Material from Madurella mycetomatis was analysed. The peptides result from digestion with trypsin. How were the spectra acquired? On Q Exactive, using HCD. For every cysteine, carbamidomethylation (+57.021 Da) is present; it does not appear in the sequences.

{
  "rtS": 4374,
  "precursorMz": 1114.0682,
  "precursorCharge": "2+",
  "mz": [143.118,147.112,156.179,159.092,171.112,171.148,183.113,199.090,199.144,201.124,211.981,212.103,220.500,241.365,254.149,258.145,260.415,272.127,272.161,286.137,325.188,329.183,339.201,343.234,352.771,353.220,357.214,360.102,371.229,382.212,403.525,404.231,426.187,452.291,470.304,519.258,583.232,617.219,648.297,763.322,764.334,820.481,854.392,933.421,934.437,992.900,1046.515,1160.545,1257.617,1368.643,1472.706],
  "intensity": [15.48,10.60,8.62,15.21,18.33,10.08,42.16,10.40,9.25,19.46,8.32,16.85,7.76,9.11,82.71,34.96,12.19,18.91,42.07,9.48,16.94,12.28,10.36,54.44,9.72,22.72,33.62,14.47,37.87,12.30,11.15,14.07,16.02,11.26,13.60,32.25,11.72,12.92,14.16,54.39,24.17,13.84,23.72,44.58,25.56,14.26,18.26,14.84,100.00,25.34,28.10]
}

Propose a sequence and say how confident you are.
LSAVVGDLSQPNLGIDEDAWK (very high)

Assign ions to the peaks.
147.112: y1; 404.231: y3; 519.258: y4; 648.297: y5; 763.322: y6; 933.421: y8; 1046.515: y9; 1160.545: y10; 1257.617: y11; 1472.706: y13; 201.124: b2; 272.161: b3; 371.229: b4; 470.304: b5; 1368.643: y12-17; 183.113: b2-18; 254.149: b3-18; 353.220: b4-18; 452.291: b5-18; 343.234: a4; 143.118: int. AV-28; 171.112: int. AV; 171.148: int. VV-28; 199.144: int. VV; 212.103: int. PN; 258.145: int. SAV; 272.127: int. VGD; 325.188: int. PNL; 329.183: int. LSQ; 357.214: int. SAVV; 360.102: int. DED; 382.212: int. PNLG; 159.092: imm W